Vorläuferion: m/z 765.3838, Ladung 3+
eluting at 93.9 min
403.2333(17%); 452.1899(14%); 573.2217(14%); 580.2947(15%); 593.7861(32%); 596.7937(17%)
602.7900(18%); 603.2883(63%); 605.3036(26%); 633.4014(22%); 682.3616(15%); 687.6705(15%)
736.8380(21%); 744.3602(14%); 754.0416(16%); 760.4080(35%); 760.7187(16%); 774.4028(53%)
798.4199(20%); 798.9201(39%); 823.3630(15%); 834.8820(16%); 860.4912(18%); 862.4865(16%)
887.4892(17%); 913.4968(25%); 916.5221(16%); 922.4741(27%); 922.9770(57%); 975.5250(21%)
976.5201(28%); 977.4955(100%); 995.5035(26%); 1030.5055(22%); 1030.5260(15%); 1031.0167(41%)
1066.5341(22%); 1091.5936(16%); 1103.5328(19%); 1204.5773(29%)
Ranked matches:
  YATDTFAGLC[+71.0371]HQLTNALVER	60%
Peak annotations: 403.2333 y3, 798.4199 y14(2+), 798.9201 y14(2+) iso1, 922.4741 y16(2+), 922.9770 y16(2+) iso1, 1030.5055 y18(2+)

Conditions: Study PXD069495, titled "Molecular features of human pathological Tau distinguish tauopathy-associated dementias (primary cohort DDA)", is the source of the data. Sample: Homo sapiens. Sample details: material: cerebral cortex; clinical group: chronic traumatic encephalopathy; extract: sarkosyl-insoluble fraction. The protease used was trypsin. For these measurements the instrument was timsTOF Pro.